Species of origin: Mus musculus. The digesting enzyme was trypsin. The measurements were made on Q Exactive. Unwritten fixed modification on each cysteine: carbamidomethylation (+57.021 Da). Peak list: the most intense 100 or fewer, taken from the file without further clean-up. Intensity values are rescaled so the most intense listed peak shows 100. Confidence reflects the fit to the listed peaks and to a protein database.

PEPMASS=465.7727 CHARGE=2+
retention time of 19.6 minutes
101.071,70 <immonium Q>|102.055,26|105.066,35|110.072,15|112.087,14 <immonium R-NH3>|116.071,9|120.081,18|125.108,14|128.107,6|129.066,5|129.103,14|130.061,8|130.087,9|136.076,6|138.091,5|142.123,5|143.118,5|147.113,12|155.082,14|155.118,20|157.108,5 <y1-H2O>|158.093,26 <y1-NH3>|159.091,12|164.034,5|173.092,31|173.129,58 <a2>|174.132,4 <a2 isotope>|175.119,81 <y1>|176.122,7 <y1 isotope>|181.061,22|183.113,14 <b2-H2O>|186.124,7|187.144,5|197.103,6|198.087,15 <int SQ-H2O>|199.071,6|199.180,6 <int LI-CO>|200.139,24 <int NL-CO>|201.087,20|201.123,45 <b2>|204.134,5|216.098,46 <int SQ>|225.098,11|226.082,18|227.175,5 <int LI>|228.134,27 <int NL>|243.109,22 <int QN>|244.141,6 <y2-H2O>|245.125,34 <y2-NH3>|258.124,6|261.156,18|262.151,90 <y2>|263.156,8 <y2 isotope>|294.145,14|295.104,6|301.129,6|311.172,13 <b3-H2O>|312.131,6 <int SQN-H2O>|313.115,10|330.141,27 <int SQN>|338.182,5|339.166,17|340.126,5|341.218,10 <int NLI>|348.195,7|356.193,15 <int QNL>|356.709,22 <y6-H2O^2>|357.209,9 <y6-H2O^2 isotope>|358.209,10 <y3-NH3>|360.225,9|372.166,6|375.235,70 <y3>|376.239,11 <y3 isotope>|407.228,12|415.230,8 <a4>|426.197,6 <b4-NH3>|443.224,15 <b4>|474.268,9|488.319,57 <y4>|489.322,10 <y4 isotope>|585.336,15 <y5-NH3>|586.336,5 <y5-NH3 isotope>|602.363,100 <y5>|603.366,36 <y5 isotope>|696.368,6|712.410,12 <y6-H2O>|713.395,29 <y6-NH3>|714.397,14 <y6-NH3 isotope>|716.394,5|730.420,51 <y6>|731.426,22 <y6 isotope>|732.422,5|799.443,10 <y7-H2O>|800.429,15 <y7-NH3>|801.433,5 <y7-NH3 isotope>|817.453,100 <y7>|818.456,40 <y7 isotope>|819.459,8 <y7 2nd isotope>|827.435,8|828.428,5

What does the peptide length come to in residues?
Its length is 8 residues.

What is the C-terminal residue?
Arginine, written R.

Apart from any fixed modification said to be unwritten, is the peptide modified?
None to report.

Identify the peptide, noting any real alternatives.
LSQNLISR
Certainty: 99%

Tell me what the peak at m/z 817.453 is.
The ion y7 accounts for m/z 817.453: the last 7 residues (SQNLISR), charge 1+.

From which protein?
Prolargin (Prelp, Q9JK53), residues 174 to 181.